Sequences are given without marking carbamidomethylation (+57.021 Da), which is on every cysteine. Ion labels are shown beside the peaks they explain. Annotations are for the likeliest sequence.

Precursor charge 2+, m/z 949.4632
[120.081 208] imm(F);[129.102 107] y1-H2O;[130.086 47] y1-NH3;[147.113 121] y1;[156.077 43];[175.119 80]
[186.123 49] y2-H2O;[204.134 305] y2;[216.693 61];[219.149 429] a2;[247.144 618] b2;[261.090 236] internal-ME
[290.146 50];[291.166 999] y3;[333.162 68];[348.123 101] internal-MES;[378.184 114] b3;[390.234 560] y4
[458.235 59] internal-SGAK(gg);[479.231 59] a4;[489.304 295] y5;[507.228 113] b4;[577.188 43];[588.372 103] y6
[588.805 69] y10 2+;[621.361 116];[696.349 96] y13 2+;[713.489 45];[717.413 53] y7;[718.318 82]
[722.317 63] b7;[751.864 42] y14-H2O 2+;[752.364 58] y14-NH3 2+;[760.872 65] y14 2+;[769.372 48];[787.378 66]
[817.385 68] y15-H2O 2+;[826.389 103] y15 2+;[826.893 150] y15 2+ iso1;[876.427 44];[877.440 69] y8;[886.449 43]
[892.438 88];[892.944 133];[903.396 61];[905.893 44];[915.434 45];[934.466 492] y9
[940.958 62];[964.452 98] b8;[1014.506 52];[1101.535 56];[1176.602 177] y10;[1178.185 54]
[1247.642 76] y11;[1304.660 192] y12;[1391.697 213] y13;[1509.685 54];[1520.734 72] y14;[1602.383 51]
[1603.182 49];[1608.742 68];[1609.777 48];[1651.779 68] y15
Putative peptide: FVMESGAK(gg)GCEVVVSGK
Probability correct: 99%
Other possibilities: none
PTMs: a diglycine remnant of ubiquitin on K8
Bond coverage: 15 of 16
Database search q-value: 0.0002
Protein's organism: Phaffia rhodozyma
Precursor neutral mass: 1896.912 Da
Residues whose order the peaks leave open: F1-V2

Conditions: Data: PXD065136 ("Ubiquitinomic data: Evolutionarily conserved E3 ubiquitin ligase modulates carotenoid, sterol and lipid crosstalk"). Organism of origin: Phaffia rhodozyma. Recorded for this sample: strain: CBS 6938; material: cells; time: 12 h culture; extract: K-ε-GG ubiquitin remnant peptide enrichment. The peptides result from digestion with trypsin. Fragment spectra were generated by HCD and measured on Q Exactive HF-X.